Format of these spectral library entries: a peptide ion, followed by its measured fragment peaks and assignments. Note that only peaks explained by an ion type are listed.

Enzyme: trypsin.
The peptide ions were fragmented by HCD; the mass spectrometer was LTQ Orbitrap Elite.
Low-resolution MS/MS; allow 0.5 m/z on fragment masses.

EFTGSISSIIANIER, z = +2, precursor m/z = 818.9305
(175.14, 0.34) = y1
(249.14, 0.47) = a2
(259.13, 0.25) = b2-H2O
(304.22, 0.23) = y2
(360.20, 0.32) = b3-H2O
(417.31, 0.21) = y3
(531.38, 0.20) = y4
(602.37, 0.54) = y5
(617.26, 0.23) = b6-H2O
(715.42, 0.54) = y6
(828.55, 0.32) = y7
(915.63, 0.33) = y8
(1002.61, 1.00) = y9
(1003.58, 0.38) = y9 13C
(1115.73, 0.39) = y10
(1202.78, 0.25) = y11
(1259.74, 0.31) = y12
(1360.76, 0.39) = y13
Match probability: 99%

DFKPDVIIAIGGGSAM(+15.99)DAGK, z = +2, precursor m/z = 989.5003
(235.16, 0.22) = a2
(275.23, 0.27) = y3
(390.25, 0.19) = y4
(575.35, 0.17) = a5
(702.43, 0.56) = b6
(703.32, 0.29) = b6 13C
(794.62, 0.21) = y17^2
(809.36, 0.35) = y9
(810.44, 0.21) = y9 13C
(815.40, 0.43) = b7
(858.78, 0.55) = y18^2
(866.43, 1.00) = y10
(867.46, 0.31) = y10 13C
(928.55, 0.26) = b8
(979.44, 0.41) = y11
(999.56, 0.17) = b9
(1033.55, 0.16) = y12-NH3
(1050.61, 0.53) = y12
(1051.55, 0.41) = y12 13C
(1163.69, 0.59) = y13
(1164.72, 0.24) = y13 13C
(1276.76, 0.29) = y14
(1277.72, 0.23) = y14 13C
(1587.88, 0.68) = y17
(1588.91, 0.77) = b16
(1589.90, 0.19) = b16 13C
Match probability: 99%